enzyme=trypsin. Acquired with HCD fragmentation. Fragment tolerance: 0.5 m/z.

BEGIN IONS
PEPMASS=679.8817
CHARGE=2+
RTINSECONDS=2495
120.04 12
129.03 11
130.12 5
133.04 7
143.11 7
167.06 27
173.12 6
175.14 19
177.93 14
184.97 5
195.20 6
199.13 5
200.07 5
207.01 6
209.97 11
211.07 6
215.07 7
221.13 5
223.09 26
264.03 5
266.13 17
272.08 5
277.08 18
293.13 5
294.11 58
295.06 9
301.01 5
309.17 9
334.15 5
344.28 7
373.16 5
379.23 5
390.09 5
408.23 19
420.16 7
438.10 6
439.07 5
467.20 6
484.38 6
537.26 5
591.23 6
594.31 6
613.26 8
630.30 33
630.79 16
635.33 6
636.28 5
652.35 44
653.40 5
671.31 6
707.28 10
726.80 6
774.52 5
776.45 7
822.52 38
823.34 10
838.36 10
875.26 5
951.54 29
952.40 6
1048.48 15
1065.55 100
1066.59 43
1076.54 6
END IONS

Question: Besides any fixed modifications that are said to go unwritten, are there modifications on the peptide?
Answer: Yep: carbamidomethylation on H2.

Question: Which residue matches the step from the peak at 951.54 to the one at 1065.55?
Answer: The separation is 114.01, consistent with asparagine (N) at residue mass 114.04.

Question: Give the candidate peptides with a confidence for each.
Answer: VH[+57.0215]NEGLPAPIVR
Certainty: 0.90

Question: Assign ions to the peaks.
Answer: 175.14 is y1, 266.13 is a2, 277.08 is b2-NH3, 294.11 is b2, 390.09 is b3-H2O, 408.23 is b3, 484.38 is y4, 594.31 is b5, 630.30 is y11++, 635.33 is y6-NH3, 652.35 is y6, 653.40 is y6 isotope, 707.28 is b6, 776.45 is a7, 822.52 is y8, 823.34 is y8 isotope, 875.26 is b8, 951.54 is y9, 952.40 is y9 isotope, 1048.48 is y10-NH3, 1065.55 is y10, 1066.59 is y10 isotope